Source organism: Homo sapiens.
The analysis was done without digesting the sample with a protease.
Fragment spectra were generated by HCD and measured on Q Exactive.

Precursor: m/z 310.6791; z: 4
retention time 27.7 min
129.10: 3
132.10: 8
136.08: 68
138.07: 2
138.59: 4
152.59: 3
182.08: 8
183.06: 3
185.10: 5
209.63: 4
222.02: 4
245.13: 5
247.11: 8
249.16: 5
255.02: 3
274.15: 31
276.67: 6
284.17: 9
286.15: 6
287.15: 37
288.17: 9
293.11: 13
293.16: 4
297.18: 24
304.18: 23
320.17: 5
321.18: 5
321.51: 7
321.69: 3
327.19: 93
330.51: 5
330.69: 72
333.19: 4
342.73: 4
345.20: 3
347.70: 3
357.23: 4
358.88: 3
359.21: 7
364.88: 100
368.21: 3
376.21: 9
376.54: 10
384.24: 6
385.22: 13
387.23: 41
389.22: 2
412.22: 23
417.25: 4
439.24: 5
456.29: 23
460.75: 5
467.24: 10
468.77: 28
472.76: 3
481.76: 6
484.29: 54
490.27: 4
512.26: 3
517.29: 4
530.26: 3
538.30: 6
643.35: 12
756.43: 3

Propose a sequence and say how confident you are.
FRYLSRREL 99%

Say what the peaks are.
y(1) +L (132.10), y(3) +RE (417.25), y(5)++ +SR (330.69), y(6)++ +L (387.23), y(7)++ +Y (468.77), y(8)+++ +R (364.88), b(2) +FR (304.18), b(2)++ (152.59), b(3) +Y (467.24), y(5)-NH3 (643.35), y(5)-H2O++ (321.69), y(6)-NH3 (756.43), y(8)-NH3++ (538.30), b(2)-NH3 (287.15), a(3) (439.24), internal RE (286.15), internal RY (320.17), internal LSR (357.23), imm. Y (136.08)